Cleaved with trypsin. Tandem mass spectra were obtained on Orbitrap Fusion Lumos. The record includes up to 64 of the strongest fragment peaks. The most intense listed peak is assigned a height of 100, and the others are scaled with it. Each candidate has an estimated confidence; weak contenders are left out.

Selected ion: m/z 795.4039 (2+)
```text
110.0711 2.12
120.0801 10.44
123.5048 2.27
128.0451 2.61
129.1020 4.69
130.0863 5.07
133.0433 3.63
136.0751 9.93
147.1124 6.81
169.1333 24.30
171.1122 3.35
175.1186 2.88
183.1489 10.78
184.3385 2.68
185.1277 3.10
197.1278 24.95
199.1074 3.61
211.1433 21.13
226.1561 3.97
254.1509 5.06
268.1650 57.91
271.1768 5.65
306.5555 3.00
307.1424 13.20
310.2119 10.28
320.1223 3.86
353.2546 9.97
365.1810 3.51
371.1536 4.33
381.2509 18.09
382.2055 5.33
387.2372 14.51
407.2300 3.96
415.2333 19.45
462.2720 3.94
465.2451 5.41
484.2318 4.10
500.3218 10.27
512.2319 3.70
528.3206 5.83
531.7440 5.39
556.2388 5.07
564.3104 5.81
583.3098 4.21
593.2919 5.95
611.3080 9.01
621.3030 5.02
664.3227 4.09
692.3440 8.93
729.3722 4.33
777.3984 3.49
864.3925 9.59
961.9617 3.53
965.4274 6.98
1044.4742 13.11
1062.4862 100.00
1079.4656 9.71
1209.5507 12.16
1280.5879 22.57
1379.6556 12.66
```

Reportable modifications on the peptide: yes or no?
Yes. What should be reported: carbamidomethylation on C14.

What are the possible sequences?
1. IPVAFPTGDANSLC(+57.02)K (confidence 0.99)

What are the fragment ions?
120.0801 [F immonium] | 129.1020 [y1-H2O] | 130.0863 [y1-NH3] | 133.0433 [C(cam) immonium] | 147.1124 [y1] | 169.1333 [internal PV-CO] | 171.1122 [internal VA] | 183.1489 [a2] | 197.1278 [internal PV] | 199.1074 [internal PT] | 211.1433 [b2] | 268.1650 [internal PVA] | 307.1424 [y2] | 310.2119 [b3] | 353.2546 [a4] | 371.1536 [internal PTGD] | 381.2509 [b4] | 415.2333 [internal PVAF] | 500.3218 [a5] | 528.3206 [b5] | 531.7440 [y10++] | 556.2388 [internal PTGDAN] | 621.3030 [y5] | 692.3440 [y6] | 864.3925 [y8] | 965.4274 [y9] | 1044.4742 [y10-H2O] | 1062.4862 [y10] | 1209.5507 [y11] | 1280.5879 [y12] | 1379.6556 [y13]

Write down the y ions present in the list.
y1, y2, y5, y6, y8, y9, y10, y11, y12 and y13.

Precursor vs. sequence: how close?
The m/z calculates to 795.4032, so the error is +0.8 ppm.

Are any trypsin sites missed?
No.

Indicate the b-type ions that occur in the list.
b2, b3, b4 and b5.